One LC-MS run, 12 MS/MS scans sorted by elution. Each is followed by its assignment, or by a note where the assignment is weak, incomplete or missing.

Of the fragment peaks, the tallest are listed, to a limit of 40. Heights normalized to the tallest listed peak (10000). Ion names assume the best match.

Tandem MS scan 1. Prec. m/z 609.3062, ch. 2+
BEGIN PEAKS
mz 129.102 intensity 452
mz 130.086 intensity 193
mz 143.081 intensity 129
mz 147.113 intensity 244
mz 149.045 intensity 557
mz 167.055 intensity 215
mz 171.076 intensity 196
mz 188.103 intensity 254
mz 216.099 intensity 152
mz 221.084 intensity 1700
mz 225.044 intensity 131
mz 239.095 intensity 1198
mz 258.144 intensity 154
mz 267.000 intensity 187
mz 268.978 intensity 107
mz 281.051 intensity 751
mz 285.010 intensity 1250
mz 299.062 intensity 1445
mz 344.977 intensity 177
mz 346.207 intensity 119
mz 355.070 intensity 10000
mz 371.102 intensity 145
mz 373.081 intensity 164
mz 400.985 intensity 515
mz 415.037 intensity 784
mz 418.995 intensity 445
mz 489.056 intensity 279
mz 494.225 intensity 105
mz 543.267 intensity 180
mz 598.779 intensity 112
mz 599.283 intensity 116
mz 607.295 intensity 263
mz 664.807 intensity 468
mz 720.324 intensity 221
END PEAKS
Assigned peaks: no assignments
Peptide call: unassigned
Neutral mass: 1216.598 Da

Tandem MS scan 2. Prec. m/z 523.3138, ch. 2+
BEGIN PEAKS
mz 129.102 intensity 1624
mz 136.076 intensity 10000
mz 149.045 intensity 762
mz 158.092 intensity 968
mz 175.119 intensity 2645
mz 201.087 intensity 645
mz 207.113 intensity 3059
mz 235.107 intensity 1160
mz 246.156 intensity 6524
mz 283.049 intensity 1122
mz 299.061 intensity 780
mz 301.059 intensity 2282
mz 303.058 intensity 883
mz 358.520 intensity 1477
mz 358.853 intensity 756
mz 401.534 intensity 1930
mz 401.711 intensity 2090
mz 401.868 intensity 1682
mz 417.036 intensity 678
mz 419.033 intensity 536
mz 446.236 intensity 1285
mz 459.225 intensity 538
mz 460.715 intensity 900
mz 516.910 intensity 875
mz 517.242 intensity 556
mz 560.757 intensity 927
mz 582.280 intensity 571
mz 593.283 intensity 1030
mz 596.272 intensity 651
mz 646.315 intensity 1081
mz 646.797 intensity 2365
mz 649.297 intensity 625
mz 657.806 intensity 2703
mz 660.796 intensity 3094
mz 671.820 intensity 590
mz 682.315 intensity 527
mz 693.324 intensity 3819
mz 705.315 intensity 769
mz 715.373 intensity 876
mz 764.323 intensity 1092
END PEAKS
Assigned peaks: no assignments
Peptide call: no reliable match
Neutral mass: 1044.613 Da

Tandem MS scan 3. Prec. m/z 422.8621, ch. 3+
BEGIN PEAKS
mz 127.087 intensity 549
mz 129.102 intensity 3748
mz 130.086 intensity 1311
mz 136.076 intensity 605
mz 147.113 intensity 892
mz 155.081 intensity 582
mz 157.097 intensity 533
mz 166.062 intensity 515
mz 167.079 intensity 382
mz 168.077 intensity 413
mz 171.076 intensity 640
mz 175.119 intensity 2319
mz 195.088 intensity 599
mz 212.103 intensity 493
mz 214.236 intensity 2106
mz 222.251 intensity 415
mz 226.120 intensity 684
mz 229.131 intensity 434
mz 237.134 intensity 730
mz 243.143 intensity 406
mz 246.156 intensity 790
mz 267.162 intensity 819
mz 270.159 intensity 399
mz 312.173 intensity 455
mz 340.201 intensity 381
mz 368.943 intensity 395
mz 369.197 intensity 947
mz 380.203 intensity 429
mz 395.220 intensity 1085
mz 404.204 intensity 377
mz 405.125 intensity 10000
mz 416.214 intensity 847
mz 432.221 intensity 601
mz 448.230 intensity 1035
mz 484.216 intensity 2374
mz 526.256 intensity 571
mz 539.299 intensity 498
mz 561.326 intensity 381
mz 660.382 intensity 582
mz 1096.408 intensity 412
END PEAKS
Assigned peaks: no assignments
Peptide call: none found
Neutral mass: 1265.564 Da

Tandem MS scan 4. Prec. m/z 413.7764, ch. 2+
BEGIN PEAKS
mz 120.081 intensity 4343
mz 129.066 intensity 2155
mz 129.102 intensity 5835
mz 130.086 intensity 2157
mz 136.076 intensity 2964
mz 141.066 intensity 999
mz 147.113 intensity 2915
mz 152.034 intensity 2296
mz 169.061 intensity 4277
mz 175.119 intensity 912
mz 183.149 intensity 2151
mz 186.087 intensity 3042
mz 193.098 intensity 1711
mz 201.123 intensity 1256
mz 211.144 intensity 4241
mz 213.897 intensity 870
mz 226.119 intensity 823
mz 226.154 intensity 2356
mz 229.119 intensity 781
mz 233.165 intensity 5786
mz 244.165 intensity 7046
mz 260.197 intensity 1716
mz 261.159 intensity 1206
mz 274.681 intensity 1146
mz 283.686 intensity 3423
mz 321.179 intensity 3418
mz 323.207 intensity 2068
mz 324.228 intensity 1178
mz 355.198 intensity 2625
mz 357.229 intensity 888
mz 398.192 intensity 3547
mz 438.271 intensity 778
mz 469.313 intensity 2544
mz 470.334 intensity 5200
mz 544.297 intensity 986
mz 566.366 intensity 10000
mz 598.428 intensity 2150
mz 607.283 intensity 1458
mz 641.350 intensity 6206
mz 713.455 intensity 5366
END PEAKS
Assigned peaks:
147.113  y1
260.197  y2
470.334  y4
598.428  y5
713.455  y6
357.229  y6++
229.119  b2
129.102  y1-H2O
130.086  y1-NH3
201.123  a2
Peptide call: IDKPILK
Chance of being right: 90%
Other possibilities: none
Precursor error: +7.1 ppm
Neutral mass: 825.538 Da
Stretches of unproven order: P4-I5

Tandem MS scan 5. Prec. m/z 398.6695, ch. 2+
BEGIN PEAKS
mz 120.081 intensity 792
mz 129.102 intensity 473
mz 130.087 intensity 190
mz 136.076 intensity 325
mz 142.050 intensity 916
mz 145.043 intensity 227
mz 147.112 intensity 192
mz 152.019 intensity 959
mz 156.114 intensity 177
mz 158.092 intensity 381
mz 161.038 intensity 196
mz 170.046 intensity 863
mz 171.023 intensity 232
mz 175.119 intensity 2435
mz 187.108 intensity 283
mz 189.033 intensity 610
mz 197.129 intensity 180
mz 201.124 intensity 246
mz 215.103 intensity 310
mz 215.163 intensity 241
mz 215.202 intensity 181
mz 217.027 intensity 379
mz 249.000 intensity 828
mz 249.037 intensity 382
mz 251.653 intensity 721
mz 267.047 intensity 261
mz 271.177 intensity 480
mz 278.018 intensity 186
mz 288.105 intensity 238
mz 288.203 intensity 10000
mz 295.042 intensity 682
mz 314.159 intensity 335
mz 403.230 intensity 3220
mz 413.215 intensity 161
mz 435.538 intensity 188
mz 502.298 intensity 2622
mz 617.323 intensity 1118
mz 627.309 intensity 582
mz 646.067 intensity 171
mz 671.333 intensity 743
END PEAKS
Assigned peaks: no assignments
Peptide call: no peptide assigned
Neutral mass: 795.324 Da

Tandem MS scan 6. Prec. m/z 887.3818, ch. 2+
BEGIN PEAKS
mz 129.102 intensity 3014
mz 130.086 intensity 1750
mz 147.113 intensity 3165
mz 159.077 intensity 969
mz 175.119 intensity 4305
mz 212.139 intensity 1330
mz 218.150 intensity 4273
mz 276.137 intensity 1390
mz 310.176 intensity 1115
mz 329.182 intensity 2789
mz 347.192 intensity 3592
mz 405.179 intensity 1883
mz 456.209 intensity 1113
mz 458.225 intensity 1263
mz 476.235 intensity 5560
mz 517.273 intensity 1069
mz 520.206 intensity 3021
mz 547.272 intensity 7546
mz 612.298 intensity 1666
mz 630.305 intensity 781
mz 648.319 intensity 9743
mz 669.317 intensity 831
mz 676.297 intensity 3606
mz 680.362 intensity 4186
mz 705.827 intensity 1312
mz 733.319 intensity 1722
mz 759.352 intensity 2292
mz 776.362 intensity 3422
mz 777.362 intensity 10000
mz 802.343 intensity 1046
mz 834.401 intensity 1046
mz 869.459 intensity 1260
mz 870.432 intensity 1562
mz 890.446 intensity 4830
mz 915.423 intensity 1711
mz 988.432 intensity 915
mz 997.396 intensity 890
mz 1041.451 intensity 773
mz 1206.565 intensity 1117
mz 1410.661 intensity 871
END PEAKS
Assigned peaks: no assignments
Peptide call: none found
Neutral mass: 1772.749 Da

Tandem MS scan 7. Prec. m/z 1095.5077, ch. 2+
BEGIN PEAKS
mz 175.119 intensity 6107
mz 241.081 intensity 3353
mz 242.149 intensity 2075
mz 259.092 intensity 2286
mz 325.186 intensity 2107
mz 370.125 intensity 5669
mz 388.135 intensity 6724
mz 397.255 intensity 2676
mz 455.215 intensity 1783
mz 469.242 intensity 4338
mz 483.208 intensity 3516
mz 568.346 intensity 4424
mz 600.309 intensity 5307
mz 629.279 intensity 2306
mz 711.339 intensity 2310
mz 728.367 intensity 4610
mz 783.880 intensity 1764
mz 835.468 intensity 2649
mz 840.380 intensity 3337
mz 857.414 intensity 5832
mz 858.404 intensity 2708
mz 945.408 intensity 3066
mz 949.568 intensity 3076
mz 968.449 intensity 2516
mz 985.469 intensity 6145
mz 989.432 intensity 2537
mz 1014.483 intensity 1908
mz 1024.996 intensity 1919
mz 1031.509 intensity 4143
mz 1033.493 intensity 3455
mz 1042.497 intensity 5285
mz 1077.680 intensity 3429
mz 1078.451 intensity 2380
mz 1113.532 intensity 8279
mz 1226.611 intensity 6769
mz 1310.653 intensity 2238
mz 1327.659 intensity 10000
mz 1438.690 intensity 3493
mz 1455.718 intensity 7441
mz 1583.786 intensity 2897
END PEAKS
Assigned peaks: no assignments
Peptide call: none found
Neutral mass: 2189.001 Da

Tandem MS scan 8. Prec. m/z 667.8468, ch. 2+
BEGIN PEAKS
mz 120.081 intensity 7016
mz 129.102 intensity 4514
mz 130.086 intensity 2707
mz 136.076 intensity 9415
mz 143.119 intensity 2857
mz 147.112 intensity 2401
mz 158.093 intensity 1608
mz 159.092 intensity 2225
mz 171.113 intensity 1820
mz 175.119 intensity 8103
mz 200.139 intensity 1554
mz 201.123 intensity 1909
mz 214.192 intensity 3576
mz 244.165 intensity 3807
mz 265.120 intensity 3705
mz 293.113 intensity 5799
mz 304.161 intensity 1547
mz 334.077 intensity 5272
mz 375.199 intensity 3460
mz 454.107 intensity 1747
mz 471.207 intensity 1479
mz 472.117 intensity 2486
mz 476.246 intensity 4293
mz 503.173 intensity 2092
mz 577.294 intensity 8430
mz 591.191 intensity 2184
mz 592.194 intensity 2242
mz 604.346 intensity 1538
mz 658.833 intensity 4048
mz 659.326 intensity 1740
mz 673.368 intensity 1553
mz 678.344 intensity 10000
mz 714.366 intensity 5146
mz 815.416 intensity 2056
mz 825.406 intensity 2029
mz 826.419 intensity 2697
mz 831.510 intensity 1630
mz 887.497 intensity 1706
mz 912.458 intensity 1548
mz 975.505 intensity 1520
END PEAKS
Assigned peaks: no assignments
Peptide call: none found
Neutral mass: 1333.679 Da

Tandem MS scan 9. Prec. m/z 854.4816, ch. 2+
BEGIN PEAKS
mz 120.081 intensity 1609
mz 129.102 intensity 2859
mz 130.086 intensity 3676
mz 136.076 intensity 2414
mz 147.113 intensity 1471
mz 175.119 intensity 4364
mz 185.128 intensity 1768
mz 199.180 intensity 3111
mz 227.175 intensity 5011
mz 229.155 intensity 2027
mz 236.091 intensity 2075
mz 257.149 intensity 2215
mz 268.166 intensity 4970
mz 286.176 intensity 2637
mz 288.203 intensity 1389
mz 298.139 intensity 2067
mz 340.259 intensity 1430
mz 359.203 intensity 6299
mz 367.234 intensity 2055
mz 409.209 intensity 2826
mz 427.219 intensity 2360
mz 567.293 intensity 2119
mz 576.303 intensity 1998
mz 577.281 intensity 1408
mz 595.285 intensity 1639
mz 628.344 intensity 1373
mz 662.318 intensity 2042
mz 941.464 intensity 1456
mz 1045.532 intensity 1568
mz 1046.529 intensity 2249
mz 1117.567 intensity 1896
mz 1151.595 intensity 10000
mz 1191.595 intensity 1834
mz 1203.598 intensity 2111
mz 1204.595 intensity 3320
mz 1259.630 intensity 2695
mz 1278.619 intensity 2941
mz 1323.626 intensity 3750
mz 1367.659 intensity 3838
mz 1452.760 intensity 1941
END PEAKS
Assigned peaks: no assignments
Peptide call: unassigned
Neutral mass: 1706.949 Da

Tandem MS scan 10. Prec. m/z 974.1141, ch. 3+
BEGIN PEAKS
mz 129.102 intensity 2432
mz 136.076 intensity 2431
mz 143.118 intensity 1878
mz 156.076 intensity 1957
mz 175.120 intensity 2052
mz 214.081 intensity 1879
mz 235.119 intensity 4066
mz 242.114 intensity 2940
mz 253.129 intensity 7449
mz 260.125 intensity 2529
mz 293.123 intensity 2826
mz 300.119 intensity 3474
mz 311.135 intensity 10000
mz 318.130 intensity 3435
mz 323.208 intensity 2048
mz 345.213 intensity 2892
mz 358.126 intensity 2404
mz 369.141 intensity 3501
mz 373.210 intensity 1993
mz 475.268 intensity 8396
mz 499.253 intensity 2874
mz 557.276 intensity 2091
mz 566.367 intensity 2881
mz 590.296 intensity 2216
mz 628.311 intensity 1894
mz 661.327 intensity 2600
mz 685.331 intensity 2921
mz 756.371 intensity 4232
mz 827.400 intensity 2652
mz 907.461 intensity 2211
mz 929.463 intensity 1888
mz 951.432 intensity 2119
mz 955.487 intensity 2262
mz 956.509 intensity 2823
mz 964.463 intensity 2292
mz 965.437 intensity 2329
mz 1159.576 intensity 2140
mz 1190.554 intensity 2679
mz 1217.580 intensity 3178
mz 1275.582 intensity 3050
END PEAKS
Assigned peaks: no assignments
Peptide call: not identified
Neutral mass: 2919.320 Da

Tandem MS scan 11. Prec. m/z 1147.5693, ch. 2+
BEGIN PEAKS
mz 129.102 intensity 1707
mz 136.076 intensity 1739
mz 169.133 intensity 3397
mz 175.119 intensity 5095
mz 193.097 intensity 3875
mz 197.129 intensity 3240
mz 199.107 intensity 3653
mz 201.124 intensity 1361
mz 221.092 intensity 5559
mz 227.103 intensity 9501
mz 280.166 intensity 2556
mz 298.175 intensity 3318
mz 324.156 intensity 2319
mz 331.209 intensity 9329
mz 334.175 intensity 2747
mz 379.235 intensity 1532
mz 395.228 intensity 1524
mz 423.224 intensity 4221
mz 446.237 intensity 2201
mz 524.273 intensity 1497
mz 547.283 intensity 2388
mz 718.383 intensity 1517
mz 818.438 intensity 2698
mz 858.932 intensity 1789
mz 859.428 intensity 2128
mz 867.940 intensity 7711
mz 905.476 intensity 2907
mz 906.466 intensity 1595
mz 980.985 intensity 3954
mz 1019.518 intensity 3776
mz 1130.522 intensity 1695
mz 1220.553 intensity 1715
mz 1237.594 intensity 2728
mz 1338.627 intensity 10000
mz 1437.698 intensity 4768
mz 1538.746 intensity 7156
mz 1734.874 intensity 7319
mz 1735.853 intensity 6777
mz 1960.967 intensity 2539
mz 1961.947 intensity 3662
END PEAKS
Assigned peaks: no assignments
Peptide call: unidentified
Neutral mass: 2293.124 Da

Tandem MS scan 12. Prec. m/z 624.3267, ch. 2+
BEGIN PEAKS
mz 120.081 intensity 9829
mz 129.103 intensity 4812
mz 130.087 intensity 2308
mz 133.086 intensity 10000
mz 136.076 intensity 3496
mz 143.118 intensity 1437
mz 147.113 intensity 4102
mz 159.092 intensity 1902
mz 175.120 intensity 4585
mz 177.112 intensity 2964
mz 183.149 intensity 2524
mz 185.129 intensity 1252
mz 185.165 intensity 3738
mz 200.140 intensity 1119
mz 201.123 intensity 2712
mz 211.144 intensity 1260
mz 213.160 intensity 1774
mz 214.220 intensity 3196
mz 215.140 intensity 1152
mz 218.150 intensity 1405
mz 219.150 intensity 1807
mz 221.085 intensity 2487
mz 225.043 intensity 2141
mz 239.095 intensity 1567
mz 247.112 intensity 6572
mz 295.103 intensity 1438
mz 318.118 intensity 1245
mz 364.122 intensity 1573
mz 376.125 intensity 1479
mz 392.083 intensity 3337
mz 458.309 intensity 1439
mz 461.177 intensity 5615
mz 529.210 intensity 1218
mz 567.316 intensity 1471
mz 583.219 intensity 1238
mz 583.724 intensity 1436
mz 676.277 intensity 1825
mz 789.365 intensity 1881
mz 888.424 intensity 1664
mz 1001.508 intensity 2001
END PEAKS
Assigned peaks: no assignments
Peptide call: unassigned
Neutral mass: 1246.639 Da

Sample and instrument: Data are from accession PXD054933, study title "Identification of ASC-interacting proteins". The sample was prepared from Mus musculus. Sample details: material: bone marrow-derived macrophages; genotype: wild type; treatment: LPS plus ATP; dose: LPS 500 ng/mL, ATP 5 mM; extract: anti-ASC immunoprecipitation. The sample was digested using trypsin. Setup: Q Exactive HF, HCD.